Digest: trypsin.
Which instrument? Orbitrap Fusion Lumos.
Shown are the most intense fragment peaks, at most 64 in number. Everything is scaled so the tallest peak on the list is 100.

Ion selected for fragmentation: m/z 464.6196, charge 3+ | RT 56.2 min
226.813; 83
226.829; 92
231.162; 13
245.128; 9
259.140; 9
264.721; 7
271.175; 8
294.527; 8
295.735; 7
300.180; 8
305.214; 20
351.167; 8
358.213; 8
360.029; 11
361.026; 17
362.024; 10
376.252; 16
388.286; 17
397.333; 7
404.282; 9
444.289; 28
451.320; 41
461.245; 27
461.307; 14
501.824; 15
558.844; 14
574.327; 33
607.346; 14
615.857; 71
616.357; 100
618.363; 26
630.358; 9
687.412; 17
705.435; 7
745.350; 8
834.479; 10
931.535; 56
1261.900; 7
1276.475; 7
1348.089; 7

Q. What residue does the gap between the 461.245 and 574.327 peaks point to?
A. The observed gap, 113.082, agrees with the residue mass of leucine or isoleucine (L/I), 113.084.

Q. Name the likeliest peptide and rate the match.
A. (tmtpro)-RPFLLANTR 0.99

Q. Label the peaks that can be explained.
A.
  231.162 b1++
  259.140 y2-NH3
  271.175 b2-NH3++
  305.214 intact tag
  358.213 internal PFL
  461.245 y4
  461.307 b1
  501.824 b6++
  558.844 b7++
  574.327 y5
  687.412 y6
  705.435 b3
  834.479 y7
  931.535 y8